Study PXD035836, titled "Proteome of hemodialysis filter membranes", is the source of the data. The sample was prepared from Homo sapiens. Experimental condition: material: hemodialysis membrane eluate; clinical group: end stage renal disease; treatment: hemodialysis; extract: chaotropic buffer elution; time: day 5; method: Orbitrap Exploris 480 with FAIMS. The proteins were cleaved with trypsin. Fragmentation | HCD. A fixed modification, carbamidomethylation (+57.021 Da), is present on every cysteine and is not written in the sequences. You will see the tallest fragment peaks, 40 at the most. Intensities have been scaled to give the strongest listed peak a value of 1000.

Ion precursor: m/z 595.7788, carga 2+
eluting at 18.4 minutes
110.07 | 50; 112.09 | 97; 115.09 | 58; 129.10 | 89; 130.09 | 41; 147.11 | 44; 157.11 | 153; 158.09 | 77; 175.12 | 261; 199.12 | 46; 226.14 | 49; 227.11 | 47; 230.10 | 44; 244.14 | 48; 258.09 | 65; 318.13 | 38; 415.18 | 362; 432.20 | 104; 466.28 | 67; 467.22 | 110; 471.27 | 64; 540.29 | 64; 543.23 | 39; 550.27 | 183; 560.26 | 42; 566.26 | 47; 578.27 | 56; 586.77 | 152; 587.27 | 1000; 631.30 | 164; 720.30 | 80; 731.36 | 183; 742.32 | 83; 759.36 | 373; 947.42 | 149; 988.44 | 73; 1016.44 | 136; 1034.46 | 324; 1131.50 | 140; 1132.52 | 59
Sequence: RSGGLCQPCR
Certainty: 99%
Runners-up: none
Modifications: only the fixed ones
Calculated mass: 1189.5444 Da
Error: -1.2 ppm
Share of listed intensity explained: 79%
Source protein: Properdin (CFP, P27918)
Residues: 67-76
Taxon: Homo sapiens
Neutral mass: 1189.543 Da
Residues whose order the peaks leave open: G3-L5, P8-C9
Peak assignments: 112.09 -> imm(R-NH3), 157.11 -> y1-H2O, 158.09 -> y1-NH3, 175.12 -> y1, 227.11 -> b2-NH3, 230.10 -> internal PC-CO, 244.14 -> b2, 258.09 -> internal PC, 318.13 -> y2-NH3, 415.18 -> y3-NH3, 432.20 -> y3, 471.27 -> b5, 543.23 -> y4-NH3, 560.26 -> y4, 586.77 -> precursor-H2O++, 587.27 -> precursor-NH3++, 631.30 -> b6, 720.30 -> y5, 731.36 -> a7, 742.32 -> b7-NH3, 759.36 -> b7, 947.42 -> y8, 988.44 -> a9, 1016.44 -> b9, 1034.46 -> y9